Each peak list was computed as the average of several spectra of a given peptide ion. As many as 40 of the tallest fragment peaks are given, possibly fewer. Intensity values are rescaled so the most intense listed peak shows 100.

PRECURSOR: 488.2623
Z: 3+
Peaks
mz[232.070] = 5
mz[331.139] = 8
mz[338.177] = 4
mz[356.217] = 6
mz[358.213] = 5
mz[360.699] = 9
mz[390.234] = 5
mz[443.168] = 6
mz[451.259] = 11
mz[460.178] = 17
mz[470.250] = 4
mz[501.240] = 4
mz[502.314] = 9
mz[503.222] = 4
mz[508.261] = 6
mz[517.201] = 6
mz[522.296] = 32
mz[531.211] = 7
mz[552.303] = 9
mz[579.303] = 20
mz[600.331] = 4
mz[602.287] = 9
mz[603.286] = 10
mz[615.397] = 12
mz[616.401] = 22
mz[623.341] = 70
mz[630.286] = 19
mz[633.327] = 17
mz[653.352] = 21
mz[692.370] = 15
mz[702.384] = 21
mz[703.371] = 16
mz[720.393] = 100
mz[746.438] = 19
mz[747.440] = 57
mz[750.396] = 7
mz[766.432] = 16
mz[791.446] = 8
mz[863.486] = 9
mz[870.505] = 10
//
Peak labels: y(2)+ +YR at 338.177, y(3)+ +I at 451.259, y(4)+ +A at 522.296, y(5)+ +T at 623.341, y(6)+ +P at 720.393, y(6)++ at 360.699, b(2)+ +C(+57.02)A at 232.070, b(3)+ +V at 331.139, b(4)+ +E at 460.178, b(6)+ +LG at 630.286, y(6)-H2O+ at 702.384, y(6)-NH3+ at 703.371, a(6)+ at 602.287
Match: C(+57.02)AVELGIPTAIYR (prob. 0.99)
Modified residues: carbamidomethylation on C1
Monoisotopic mass: 1461.7650 Da
Backbone bonds with an ion: 9 of 12

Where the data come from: organism=Zea mays. The data were collected using CID fragmentation.